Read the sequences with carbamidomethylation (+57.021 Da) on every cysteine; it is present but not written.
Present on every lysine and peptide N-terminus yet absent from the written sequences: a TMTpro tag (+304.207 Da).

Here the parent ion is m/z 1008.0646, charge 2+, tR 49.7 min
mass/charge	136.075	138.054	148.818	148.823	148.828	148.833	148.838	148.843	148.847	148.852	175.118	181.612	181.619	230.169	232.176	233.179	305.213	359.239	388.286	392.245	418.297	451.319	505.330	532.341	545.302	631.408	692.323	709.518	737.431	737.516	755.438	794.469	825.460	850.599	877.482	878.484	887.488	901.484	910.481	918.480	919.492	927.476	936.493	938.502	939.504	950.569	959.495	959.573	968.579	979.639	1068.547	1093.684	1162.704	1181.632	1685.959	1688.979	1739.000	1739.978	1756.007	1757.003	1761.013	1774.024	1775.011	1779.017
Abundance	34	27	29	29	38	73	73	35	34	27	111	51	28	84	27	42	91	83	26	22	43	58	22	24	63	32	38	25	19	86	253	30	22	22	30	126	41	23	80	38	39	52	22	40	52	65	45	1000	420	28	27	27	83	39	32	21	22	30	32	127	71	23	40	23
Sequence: KLENS[Phospho]PLGEALR (prob. 0.99)
Elemental formula: C73[13C]14H150N19[15N]4O28P
Share of listed intensity explained: 21%
Bond coverage: 8 of 11
From protein: OCIA domain-containing protein 1 (OCIAD1, Q9NX40)
Taxon: Homo sapiens
Ions assigned:
* 175.118 = y1
* 359.239 = y3
* 545.302 = y5
* 755.438 = y7
* 737.516 = b1
* 850.599 = b2
* 979.639 = b3
* 1093.684 = b4
* 737.431 = y7-H2O
* 938.502 = y9-H3PO4
* 1162.704 = b5-H3PO4
* 709.518 = a1
* 305.213 = cleaved tag

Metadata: Origin (species): Homo sapiens. Experimental condition: strain: RPE1; material: cells; tmt mix: wild type and Cdh1 mutant, barasertib and untreated. The digesting enzyme was trypsin. Mass spectrometer: Orbitrap Eclipse. Fragmentation method: HCD.